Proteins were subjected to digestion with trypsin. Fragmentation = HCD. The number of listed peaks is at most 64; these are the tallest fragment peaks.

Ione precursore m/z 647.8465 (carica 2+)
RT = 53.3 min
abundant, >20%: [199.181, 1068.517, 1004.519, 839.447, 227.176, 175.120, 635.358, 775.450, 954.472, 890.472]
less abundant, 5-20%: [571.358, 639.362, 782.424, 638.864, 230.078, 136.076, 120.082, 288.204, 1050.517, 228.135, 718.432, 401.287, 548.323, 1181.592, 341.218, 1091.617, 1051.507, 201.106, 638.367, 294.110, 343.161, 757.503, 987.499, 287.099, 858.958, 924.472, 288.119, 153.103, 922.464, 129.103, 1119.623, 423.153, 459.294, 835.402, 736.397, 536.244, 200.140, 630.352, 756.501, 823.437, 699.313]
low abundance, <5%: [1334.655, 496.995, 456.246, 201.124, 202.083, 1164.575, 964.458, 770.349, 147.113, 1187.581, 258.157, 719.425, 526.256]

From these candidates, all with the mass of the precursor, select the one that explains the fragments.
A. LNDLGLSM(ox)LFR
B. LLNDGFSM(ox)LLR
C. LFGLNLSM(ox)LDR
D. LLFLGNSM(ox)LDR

Option: B; peptide: LLNDGFSM(ox)LLR. Count the b and y ions that match: 7 for A, 13 for B, 2 for C and 4 for D.

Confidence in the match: 0.99
Explained peaks: 120.082 immonium F, 175.120 y1, 199.181 a2, 200.140 int. LN-CO, 202.083 int. ND-CO, 227.176 b2, 228.135 int. LN, 230.078 int. ND, 287.099 int. NDG, 288.204 y2, 341.218 b3, 343.161 int. LND, 401.287 y3, 456.246 b4, 548.323 y4, 571.358 y5-CH4SO, 635.358 y5, 775.450 y7-CH4SO, 782.424 y6, 839.447 y7, 890.472 y8-CH4SO, 954.472 y8, 1004.519 y9-CH4SO, 1068.517 y9, 1164.575 y10-NH3, 1181.592 y10